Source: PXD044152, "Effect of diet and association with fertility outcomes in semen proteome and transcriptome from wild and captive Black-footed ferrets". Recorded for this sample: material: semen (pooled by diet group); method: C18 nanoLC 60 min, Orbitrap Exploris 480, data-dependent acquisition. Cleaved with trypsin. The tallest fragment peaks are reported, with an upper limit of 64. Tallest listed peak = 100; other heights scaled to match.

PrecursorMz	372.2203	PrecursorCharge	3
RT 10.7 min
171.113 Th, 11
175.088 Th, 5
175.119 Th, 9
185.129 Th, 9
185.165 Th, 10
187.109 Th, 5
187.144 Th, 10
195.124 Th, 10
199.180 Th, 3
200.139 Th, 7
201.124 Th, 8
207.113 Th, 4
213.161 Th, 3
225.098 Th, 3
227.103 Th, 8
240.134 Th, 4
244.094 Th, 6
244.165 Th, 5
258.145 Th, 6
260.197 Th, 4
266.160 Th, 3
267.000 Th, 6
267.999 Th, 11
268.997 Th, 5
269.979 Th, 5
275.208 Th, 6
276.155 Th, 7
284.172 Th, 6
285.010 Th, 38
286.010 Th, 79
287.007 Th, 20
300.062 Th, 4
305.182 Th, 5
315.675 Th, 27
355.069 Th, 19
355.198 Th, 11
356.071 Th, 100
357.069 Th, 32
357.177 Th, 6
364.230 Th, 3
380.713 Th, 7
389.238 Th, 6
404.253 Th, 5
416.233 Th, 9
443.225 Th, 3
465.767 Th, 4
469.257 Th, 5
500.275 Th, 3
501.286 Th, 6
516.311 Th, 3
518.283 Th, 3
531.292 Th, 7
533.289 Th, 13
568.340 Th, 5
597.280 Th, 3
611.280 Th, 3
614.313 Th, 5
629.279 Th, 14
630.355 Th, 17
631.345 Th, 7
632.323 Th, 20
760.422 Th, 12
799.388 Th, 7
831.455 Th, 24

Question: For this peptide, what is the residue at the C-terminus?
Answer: It is lysine (K).

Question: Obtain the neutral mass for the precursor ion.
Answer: It comes to 1113.639 Da, via (m/z − 1.00728) × 3.

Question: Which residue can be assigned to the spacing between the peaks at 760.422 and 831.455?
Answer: Peak-to-peak difference 71.033; matches alanine (A), residue mass 71.037.

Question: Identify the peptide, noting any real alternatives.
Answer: {"LAVAKNELEK": 0.99}

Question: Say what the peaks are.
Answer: 276.155 y2; 389.238 y3; 195.124 y3++; 518.283 y4; 632.323 y5; 760.422 y6; 380.713 y6++; 831.455 y7; 416.233 y7++; 465.767 y8++; 501.286 y9++; 185.129 b2; 258.145 y2-H2O; 500.275 y4-H2O; 614.313 y5-H2O; 355.198 b7-NH3++; 357.177 int NEL; 443.225 int AKNE

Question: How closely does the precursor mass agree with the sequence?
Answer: The calculated m/z equals 372.2204; accordingly, the error equals -0.3 ppm.

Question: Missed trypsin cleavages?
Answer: The peptide has 1, after K5.

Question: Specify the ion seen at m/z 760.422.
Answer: Assignment for m/z 760.422: y6, i.e. the last 6 residues (KNELEK), charge 1+.

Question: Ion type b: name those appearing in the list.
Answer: b2.